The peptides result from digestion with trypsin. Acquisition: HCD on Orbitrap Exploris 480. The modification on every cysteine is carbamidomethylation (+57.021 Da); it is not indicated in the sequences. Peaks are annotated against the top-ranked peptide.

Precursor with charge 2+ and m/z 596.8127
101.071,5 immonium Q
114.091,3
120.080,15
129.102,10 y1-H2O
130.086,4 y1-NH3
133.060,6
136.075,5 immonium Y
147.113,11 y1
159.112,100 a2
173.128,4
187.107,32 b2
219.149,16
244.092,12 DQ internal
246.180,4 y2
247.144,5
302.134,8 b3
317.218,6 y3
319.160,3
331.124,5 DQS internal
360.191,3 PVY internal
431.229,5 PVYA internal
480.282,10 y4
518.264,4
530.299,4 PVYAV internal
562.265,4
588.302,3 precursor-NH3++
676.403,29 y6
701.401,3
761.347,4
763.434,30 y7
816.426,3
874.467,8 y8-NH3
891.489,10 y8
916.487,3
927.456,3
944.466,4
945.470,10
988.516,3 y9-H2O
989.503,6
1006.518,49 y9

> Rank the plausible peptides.
SVDQSPVYAVK, 0.99